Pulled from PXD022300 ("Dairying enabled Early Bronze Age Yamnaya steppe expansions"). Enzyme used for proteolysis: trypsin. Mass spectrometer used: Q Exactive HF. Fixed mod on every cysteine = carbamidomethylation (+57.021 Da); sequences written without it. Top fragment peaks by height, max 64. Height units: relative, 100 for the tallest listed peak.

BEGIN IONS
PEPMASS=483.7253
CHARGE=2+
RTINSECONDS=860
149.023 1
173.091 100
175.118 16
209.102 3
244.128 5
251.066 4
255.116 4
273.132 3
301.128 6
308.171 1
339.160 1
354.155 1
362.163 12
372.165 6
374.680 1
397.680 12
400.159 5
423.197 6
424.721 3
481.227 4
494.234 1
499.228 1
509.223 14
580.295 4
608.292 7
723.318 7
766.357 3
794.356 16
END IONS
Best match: HYAHVDAPG
Confidence: 0.99
Runners-up: none in contention
Molecular formula: C43H59N13O13 | Theoretical neutral mass: 965.4355 Da | Precursor mass error: +0.5 ppm | Termini: one end was not made by the enzyme
Assignments: 173.091 -> y2 | 209.102 -> int. AH | 244.128 -> y3 | 255.116 -> b4++ | 273.132 -> a2 | 301.128 -> b2 | 308.171 -> int. AHV | 354.155 -> b3-H2O | 362.163 -> b6++ | 372.165 -> b3 | 397.680 -> b7++ | 423.197 -> int. AHVD | 481.227 -> a4 | 509.223 -> b4 | 580.295 -> a5 | 608.292 -> b5 | 723.318 -> b6 | 766.357 -> a7 | 794.356 -> b7